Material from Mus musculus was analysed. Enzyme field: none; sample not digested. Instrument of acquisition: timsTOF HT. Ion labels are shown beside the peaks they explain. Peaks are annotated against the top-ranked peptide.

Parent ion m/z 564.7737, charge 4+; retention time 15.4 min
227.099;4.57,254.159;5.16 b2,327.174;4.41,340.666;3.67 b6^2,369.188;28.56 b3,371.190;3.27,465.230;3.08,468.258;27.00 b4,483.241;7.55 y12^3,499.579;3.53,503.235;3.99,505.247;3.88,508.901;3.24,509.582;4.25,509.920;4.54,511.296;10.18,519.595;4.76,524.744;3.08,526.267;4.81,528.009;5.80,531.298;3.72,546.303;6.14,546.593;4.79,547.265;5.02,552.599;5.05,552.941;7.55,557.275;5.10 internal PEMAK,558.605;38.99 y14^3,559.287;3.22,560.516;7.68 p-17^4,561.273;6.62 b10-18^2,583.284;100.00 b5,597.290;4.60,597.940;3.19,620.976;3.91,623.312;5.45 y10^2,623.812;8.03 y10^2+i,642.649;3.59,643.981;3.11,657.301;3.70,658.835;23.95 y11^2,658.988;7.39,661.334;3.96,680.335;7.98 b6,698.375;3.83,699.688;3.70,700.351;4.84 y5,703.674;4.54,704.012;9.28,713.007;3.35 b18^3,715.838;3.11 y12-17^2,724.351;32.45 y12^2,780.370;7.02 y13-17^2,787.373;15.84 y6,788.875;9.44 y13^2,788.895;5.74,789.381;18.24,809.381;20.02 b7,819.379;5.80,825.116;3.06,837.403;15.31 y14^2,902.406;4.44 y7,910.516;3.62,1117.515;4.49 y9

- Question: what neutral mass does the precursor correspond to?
  M = (m/z − 1.00728) × 4 = 2255.066 Da.

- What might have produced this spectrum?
  RPDVDPEMAKSKDSFRNYT (prob. 0.99)

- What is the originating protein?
  Inositol oxygenase (Miox, Q9QXN5), residues 14 to 32.

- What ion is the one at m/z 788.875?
  The signal at m/z 788.875 corresponds to y13^2, namely the last 13 residues (EMAKSKDSFRNYT), charge 2+.

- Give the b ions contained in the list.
  b2, b3, b4, b5, b6, b7 and b18.